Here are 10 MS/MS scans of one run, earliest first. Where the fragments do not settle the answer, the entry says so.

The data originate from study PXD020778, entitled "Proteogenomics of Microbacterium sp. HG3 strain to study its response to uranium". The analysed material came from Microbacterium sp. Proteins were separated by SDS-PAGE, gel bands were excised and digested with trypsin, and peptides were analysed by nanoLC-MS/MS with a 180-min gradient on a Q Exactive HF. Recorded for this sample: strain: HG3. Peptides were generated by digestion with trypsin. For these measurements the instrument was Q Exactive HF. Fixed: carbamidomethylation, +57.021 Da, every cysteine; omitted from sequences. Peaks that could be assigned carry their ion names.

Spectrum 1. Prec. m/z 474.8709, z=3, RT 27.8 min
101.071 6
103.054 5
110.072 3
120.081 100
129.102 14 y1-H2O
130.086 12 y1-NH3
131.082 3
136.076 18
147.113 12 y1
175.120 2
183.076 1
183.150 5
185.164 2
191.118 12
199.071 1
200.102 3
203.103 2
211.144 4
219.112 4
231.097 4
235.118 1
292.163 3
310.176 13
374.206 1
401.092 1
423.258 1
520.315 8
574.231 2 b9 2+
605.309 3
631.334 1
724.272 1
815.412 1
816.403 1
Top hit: TPNPCM[+15.9949]RCNEK (confidence 50%)

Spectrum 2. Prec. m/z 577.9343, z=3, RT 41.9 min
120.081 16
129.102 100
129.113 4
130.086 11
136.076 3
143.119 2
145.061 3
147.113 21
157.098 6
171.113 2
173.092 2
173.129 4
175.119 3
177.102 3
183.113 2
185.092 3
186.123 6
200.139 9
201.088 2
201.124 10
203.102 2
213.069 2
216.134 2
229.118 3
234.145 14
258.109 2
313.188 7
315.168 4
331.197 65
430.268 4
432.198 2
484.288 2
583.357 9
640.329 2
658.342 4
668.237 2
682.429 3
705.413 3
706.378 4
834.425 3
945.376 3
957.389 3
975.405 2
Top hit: not identified

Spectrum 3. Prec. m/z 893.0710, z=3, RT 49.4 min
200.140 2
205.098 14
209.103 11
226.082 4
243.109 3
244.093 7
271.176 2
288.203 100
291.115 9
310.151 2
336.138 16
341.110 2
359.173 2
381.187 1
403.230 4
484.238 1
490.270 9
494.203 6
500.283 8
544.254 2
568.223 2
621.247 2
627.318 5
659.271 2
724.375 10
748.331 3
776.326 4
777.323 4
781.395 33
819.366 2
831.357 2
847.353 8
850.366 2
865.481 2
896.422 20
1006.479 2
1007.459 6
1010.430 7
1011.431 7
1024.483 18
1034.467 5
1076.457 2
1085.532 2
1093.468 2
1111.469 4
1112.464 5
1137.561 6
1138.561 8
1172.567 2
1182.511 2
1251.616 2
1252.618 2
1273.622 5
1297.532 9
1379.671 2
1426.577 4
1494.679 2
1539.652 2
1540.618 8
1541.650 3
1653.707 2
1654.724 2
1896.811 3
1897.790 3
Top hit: no confident match
Several fragments fit a peptide of similar m/z: GFMMTAHAYTADQNLQDGPHSDLR [z=3] - b2 205.098 | y2 288.203 | b3 336.138 | y3 403.230 | b5 568.223 | y5 627.318 | y6 724.375 | b7 776.326 | y7 781.395 | y8 896.422 | y9 1024.483 | b10 1111.469 | y10 1137.561 | b11 1182.511 | y11 1251.616 | b12 1297.532 | y12 1379.671

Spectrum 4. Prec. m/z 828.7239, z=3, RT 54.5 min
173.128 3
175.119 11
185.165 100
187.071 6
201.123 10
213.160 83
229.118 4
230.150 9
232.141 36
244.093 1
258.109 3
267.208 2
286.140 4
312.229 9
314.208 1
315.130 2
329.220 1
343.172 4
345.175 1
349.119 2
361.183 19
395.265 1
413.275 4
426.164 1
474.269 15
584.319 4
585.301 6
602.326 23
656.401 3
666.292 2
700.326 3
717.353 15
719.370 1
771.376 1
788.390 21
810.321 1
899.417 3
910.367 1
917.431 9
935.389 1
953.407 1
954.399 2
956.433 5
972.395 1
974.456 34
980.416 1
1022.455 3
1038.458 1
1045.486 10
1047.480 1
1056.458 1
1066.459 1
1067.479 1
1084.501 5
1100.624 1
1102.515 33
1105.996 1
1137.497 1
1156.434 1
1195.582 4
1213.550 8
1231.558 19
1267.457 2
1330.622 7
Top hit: unidentified

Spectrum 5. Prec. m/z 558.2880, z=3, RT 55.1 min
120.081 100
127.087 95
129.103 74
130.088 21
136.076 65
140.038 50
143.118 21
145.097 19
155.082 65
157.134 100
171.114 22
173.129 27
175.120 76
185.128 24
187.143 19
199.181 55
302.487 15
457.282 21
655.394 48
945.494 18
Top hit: no confident match

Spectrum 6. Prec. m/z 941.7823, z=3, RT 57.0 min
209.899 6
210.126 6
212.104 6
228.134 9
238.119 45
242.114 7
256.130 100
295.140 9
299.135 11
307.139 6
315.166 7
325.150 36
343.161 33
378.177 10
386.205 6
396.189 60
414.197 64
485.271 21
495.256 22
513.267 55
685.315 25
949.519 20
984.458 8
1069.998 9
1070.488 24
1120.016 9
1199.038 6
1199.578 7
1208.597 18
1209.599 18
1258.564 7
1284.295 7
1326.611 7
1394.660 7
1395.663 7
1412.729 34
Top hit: no peptide assigned

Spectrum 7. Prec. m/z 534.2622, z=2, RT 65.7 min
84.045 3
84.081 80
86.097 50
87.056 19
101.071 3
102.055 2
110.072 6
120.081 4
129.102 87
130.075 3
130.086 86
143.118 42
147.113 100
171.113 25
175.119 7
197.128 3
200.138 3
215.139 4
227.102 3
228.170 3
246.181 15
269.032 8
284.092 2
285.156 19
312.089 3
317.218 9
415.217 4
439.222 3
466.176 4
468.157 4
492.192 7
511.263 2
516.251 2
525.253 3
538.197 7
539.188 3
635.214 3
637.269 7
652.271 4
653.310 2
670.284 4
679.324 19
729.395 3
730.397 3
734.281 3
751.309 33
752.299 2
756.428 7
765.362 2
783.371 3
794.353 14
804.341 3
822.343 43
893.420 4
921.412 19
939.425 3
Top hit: no peptide assigned

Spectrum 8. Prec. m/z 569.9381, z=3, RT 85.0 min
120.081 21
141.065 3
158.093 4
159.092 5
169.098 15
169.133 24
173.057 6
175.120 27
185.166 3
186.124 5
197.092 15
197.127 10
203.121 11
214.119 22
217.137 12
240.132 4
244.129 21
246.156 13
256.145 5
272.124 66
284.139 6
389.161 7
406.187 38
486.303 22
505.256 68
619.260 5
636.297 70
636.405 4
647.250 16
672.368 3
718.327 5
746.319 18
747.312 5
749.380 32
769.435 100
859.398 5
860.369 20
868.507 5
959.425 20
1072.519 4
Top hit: no reliable match

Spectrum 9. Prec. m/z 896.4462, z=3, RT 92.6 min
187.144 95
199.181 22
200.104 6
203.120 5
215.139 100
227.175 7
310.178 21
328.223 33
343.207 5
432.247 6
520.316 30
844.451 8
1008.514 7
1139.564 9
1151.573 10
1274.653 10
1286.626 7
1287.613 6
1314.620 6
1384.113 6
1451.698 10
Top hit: no peptide assigned

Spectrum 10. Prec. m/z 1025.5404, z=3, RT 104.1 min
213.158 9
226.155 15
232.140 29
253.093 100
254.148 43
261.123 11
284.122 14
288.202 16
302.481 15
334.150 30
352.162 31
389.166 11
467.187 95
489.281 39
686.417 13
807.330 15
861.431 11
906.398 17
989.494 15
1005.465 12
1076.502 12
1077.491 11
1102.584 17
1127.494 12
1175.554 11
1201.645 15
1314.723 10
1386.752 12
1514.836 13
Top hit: unassigned
Several fragments fit a peptide of similar m/z: HDVDPNEVVAVGDLVEALVLQKEDKEGR [z=3] - y2 232.140 | b2 253.093 | b3 352.162 | b4 467.187 | y4 489.281 | b7 807.330 | b8 906.398 | y8 989.494 | b9 1005.465 | b10 1076.502 | y9 1102.584